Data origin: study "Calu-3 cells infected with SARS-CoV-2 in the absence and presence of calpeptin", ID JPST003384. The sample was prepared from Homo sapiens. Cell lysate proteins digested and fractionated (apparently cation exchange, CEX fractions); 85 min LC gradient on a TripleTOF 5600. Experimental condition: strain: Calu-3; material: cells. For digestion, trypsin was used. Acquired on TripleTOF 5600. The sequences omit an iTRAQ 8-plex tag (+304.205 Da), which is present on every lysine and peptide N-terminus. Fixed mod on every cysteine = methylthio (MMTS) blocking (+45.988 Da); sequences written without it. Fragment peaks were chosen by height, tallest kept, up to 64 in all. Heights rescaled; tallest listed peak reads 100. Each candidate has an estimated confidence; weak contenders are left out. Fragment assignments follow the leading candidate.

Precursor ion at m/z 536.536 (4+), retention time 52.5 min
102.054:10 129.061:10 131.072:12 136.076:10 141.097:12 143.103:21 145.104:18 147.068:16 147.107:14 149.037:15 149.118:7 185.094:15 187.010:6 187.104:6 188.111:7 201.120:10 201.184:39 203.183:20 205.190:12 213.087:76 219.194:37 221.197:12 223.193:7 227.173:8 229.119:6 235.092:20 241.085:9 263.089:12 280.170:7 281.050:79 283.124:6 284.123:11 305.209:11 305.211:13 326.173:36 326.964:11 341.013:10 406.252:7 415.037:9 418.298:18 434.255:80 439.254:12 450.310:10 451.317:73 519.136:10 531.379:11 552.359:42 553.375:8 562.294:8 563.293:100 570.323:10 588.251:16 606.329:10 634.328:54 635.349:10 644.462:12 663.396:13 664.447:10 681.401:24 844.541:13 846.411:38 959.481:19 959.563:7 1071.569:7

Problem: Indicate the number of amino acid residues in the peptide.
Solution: Residue count: 13.

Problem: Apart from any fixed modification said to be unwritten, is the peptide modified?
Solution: No, none to report.

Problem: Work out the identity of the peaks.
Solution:
ion	m/z
y1+	451.317
y2+	552.359
y3+	681.401
y6+	1071.569
b1+	434.255
b2+	563.293
b3+	634.328
b5+	846.411
b6+	959.481
y3-H2O+	663.396
a1+	406.252
a3+	606.329
internal APD	284.123
internal PDIL	439.254
internal PDILC	588.251
imm. E	102.054
whole tag	305.211

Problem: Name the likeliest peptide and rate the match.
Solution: EEAPDILCLQETK
Chance of being right: 99%
Could also be: none close